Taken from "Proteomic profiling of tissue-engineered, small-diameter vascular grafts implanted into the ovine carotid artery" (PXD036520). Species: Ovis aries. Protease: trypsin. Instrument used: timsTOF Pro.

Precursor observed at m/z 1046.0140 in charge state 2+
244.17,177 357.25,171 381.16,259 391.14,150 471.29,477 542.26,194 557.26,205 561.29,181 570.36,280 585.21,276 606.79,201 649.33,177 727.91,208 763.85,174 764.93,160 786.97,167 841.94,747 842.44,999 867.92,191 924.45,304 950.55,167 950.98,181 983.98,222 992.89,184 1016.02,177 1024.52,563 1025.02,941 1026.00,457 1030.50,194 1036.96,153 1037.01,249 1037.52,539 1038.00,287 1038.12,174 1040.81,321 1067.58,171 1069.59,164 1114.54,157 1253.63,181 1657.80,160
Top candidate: [Carbamyl]-FSMPGFKGEGPEVDVNLPK
P(correct): 35%
Measured neutral mass: 2090.013 Da
Peak identities: 244.17 y2 | 357.25 y3 | 381.16 a3 | 391.14 b3-H2O | 471.29 y4 | 570.36 y5 | 841.94 y16 2+ | 842.44 y16 2+ isotope | 924.45 b17 2+ | 950.98 y18 2+ | 1037.01 precursor-H2O 2+ | 1067.58 y10 | 1253.63 y12